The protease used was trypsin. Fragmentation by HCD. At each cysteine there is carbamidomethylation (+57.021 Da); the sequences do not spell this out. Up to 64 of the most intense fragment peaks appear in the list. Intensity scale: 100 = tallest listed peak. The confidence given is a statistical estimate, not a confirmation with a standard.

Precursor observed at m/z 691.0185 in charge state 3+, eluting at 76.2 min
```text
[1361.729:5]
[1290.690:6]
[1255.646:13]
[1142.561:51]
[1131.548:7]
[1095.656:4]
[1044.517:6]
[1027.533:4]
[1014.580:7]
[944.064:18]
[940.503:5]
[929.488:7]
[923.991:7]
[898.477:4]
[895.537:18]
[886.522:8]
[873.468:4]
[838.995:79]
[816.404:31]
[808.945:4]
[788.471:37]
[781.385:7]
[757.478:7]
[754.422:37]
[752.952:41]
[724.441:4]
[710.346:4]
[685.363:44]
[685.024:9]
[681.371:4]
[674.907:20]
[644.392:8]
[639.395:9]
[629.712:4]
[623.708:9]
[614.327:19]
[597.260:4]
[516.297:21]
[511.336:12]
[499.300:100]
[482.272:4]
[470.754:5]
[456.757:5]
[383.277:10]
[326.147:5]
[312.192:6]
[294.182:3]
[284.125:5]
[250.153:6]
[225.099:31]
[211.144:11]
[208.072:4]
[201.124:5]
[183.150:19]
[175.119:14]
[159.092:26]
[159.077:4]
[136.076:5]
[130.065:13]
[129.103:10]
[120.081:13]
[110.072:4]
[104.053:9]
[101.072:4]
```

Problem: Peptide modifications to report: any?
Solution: No modifications to list.

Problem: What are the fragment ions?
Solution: y(1)+ +R 175.119 | y(5)+ 499.300 | y(5)++ 250.153 | y(6)+ +D 614.327 | y(7)+ +A 685.363 | y(8)+ +M 816.404 | y(9)+ +L 929.488 | y(10)+ +D 1044.517 | y(11)+ +S 1131.548 | b(3)+ +RIL 383.277 | b(4)+ +Q 511.336 | b(5)+ +Q 639.395 | b(6)+ +D 754.422 | b(7)+ +W 940.503 | b(7)++ 470.754 | b(8)+ +S 1027.533 | b(9)+ +D 1142.561 | b(10)+ +L 1255.646 | y(5)-NH3+ 482.272 | int(ADP) 284.125 | immonium Q 101.072 | immonium M 104.053 | immonium W 159.092

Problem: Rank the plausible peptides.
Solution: RILQQDWSDLMADPAGVR
Conf.: secure
Probably co-isolated: SHTEAALAFEQELKPLMR, 3+, precursor 691.03. Ions: b(2)+ 225.099 | b(3)+ 326.147 | y(4)+ 516.297 | b(6)+ 597.260 | y(5)+ 644.392 | b(7)+ 710.346 | y(6)+ 757.478 | b(8)+ 781.385 | y(7)+ 886.522 | y(8)+ 1014.580 | y(10)+ 1290.690 | y(11)+ 1361.729